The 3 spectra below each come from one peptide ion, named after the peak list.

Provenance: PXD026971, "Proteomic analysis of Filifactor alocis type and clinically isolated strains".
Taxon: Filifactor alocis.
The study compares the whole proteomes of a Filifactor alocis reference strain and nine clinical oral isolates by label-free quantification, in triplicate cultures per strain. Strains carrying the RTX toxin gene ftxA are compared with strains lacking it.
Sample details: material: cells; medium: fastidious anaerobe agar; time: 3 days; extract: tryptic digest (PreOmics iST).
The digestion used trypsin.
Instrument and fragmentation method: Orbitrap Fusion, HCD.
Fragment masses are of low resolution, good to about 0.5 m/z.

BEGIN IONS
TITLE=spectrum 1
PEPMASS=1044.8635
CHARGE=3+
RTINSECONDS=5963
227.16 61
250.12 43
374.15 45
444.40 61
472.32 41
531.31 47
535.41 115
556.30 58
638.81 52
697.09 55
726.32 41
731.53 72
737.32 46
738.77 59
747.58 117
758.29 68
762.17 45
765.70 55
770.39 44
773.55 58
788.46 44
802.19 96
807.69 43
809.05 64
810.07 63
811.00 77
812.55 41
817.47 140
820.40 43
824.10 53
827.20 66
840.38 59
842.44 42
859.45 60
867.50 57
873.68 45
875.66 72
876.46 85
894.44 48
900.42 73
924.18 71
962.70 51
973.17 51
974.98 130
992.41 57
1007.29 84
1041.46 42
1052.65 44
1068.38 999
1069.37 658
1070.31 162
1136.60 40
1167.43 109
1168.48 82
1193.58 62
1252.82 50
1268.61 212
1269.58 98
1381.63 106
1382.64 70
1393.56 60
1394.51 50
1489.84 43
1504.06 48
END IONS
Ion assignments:
y3 +AQR: 374.15
y6 +FTD: 737.32
y7 +Y: 900.42
y9 +PA: 1068.38
y10 +V: 1167.43
y11 +T: 1268.61
y12 +I: 1381.63
b8: 894.44
b11 +LGE: 1193.58
b13 +TV: 1393.56
b14^2 +T: 747.58
b17^2 or b8-18: 876.46
b19-17^2 or b19-18^2: 974.98
b9 or y28^3: 1007.29
y9 13C: 1069.37
y10 13C: 1168.48
y11 13C: 1269.58
y12 13C: 1382.64
b13 13C: 1394.51
ID: LKSDAESYLGETVTSAVITVPAYFTDAQR [0.99]
PTMs: none
Elemental formula: C139H218N34O48
Bond coverage: 11 of 28
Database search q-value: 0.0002
Species: Filifactor alocis
Measured neutral mass: 3131.569 Da
Order not shown by the fragments: L1-Y8, L9-E11, T12-V13, S15-V17, P21-A22, F24-D26, A27-R29

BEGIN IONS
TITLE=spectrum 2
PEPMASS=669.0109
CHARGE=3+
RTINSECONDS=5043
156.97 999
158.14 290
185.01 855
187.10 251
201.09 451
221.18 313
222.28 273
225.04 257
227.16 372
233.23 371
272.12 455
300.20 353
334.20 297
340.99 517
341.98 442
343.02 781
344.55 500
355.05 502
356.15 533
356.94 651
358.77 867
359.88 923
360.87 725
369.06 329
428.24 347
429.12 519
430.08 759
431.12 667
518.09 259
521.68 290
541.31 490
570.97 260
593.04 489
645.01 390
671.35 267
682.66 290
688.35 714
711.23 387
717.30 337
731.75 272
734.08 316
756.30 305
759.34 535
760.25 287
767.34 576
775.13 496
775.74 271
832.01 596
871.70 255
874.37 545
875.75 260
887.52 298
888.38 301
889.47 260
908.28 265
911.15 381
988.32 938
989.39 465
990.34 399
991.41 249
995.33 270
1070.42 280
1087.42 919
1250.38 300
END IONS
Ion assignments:
y5: 541.31
y6 +F: 688.35
y7 +A: 759.34
y8 +D: 874.37
y9 +N: 988.32
y10 +V: 1087.42
y11 +Y: 1250.38
y12^2 +L: 682.66
y14^2 +AD: 775.13
y15^2 +L: 832.01
y16^2 +S: 875.75
y17^2 +A: 911.15
b2 +AL: 185.01
b4 +AS: 343.02
y6-17: 671.35
y10-17: 1070.42
a2 or y1-18: 156.97
y7 13C: 760.25
y9 13C: 989.39
ID: ALASLADLYVNDAFGTAHR [0.99]
PTMs: none
Elemental formula: C89H137N25O28
Bond coverage: 12 of 18
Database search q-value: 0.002
Species: Filifactor alocis
Measured neutral mass: 2004.011 Da
Order not shown by the fragments: A1-L2, A6-D7, G15-R19

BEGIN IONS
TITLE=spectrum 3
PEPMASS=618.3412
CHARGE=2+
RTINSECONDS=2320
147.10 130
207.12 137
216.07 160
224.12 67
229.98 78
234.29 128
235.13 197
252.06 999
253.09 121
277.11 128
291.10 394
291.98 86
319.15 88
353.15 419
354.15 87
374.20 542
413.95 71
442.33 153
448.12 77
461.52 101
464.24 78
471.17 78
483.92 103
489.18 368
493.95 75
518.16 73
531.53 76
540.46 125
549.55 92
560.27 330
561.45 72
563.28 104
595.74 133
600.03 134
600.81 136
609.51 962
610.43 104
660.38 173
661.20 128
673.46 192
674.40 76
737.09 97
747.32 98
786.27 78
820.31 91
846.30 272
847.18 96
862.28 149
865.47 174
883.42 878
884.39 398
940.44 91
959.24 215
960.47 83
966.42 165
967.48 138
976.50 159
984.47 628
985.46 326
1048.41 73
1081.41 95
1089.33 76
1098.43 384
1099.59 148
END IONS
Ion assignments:
y1 +K: 147.10
y4 +GGI: 374.20
y5 +D: 489.18
y6 +A: 560.27
y7 +I: 673.46
y8 +I: 786.27
y9 +P: 883.42
y9^2: 442.33
y10 +T: 984.47
y11 +N: 1098.43
b2 +HN: 252.06
b3 +T: 353.15
b5 +PI: 563.28
b7 +IA: 747.32
b8 +D: 862.28
b10 +GG: 976.50
b11 +I: 1089.33
y5-18: 471.17
y9-18: 865.47
b2-17: 235.13
a2: 224.12
parent-18^2: 609.51
b3 13C: 354.15
y6 13C: 561.45
y7 13C: 674.40
y9 13C: 884.39
y10 13C: 985.46
y11 13C: 1099.59
ID: HNTPIIADGGIK [0.99]
PTMs: none
Elemental formula: C54H90N16O17
Bond coverage: 10 of 11
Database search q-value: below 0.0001
Species: Filifactor alocis
Measured neutral mass: 1234.668 Da
Order not shown by the fragments: none